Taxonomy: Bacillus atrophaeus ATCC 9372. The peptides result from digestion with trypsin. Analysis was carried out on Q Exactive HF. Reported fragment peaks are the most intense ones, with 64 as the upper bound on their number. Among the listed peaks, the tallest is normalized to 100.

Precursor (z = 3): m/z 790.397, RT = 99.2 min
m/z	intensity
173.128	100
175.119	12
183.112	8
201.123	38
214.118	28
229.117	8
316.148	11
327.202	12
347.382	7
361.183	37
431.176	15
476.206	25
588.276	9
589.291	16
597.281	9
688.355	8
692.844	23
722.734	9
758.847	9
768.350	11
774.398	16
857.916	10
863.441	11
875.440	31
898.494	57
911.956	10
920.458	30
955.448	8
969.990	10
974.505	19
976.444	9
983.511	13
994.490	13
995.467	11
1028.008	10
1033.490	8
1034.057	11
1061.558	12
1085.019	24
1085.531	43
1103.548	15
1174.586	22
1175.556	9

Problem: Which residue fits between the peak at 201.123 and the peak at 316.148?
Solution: A gap of 115.025 fits aspartate (D), residue mass 115.027.

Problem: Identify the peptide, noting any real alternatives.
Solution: SLDDVNTQLGQHYPLVIN(deam)GER [near certain]

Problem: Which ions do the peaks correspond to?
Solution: a2+ (173.128); y1+ (175.119); b2-H2O+ (183.112); b2+ (201.123); int(VN) (214.118); int(LD) (229.117); b3+ (316.148); y3+ (361.183); b4+ (431.176); y4+ (476.206); y5+ (589.291); y6+ (688.355); y15++ (863.441); y8+ (898.494); y16-NH3++ (911.956); y16++ (920.458); y17++ (969.990); b19++ (1033.490); y9+ (1061.558); y19++ (1085.019)

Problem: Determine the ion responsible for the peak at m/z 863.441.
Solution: That's y15++ at m/z 863.441, in other words the last 15 residues (TQLGQHYPLVINGER), charge 2+.

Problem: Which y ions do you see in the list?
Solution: y1, y3, y4, y5, y6, y8, y9, y15, y16, y17 and y19.

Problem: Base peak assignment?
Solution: The peak at m/z 173.128 belongs to a2+, i.e. the first 2 residues (SL), charge 1+, minus CO.

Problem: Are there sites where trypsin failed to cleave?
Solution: Zero.